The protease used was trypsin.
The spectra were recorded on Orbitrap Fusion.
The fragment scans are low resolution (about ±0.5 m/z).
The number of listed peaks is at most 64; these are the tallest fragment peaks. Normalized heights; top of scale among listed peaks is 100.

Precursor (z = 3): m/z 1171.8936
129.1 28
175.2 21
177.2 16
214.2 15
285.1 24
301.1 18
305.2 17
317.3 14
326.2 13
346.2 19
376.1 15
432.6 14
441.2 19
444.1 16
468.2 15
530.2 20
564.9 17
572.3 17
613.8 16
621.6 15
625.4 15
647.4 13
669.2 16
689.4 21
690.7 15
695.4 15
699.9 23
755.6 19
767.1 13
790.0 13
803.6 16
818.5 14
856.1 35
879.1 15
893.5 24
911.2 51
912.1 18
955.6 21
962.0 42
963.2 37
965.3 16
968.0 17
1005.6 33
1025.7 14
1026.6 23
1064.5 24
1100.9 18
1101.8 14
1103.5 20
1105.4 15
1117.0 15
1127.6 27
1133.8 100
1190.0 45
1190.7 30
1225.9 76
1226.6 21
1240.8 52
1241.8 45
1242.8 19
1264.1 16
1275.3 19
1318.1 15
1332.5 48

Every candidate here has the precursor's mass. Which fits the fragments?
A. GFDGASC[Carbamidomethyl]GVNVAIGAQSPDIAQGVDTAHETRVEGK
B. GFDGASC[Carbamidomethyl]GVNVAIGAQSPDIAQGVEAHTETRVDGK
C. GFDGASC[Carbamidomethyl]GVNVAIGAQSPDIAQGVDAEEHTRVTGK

Chosen: A (GFDGASC[Carbamidomethyl]GVNVAIGAQSPDIAQGVDTAHETRVEGK).

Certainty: 0.99
Fragment matches: y1-H2O (129.1) | a2 (177.2) | y6 (689.4) | b7 (695.4) | y13²⁺ (699.9) | y7 (818.5) | y16²⁺ (856.1) | b19-H2O²⁺ (893.5) | y8 (955.6) | y18²⁺ (962.0) | b10 (965.3) | y19²⁺ (1005.6) | y9 (1026.6) | b11 (1064.5) | y21²⁺ (1105.4) | y10 (1127.6) | y22²⁺ (1133.8) | y23²⁺ (1190.0) | y24²⁺ (1225.9) | y25²⁺ (1275.3) | y26²⁺ (1332.5)